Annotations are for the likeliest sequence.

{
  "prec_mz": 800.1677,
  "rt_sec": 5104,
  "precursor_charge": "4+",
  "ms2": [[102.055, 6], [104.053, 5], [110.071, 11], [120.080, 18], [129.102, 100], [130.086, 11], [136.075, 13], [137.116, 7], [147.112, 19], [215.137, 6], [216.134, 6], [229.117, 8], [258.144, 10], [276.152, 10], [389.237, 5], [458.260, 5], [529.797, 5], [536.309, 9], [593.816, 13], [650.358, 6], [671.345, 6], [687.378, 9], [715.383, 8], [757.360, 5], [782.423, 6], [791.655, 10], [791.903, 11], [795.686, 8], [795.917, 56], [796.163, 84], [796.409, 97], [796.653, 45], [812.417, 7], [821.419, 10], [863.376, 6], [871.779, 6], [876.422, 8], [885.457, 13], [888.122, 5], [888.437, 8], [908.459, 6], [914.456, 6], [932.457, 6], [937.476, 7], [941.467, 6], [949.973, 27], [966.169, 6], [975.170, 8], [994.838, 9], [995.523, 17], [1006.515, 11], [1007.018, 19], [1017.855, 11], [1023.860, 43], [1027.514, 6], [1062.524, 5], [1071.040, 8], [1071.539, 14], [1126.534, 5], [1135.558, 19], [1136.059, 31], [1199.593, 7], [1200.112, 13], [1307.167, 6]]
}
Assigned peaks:
y1: 147.112
y2: 276.152
y3: 389.237
y4: 536.309
y6: 812.417
y7: 941.467
y13^2: 821.419
y14^2: 885.457
y15^2: 949.973
y16^2: 1006.515
y16^3: 671.345
y17^2: 1071.040
y18^2: 1135.558
y19^2: 1199.593
y24^3: 994.838
y25^3: 1023.860
b2: 216.134
b4: 458.260
b10^2: 593.816
b11^2: 650.358
b22^3: 888.122
b25^3: 1017.855
y1-H2O: 129.102
y1-NH3: 130.086
y2-H2O: 258.144
y17-NH3^2: 1062.524
precursor-NH3^4: 795.917
immonium E: 102.055
immonium F: 120.080
precursor-NH3^4+i: 796.163
precursor-NH3^4+2i: 796.409
precursor-NH3^4+3i: 796.653
y16^2+i: 1007.018
y17^2+i: 1071.539
y18^2+i: 1136.059
Candidate sequences:
1) KSEIQTLKEEIEQSLTKRDEFEFLEK [confident]
Formula: C141H229N35O49 | Protein: E3 ubiquitin/ISG15 ligase TRIM25 (TRIM25, Q14258) | Residues: 285-310 | Organism: Homo sapiens | Precursor neutral mass: 3196.642 Da

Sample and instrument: Material from Homo sapiens was analysed. Sample conditions: extract: whole proteome; method: triplex SILAC (light/medium/heavy), basic reversed-phase fractionation, Q Exactive; silac mix: light lenalidomide 1 uM, medium lenalidomide 10 uM, heavy DMSO; fraction: 13. Digestion was done with trypsin. Tandem mass spectra were obtained by HCD.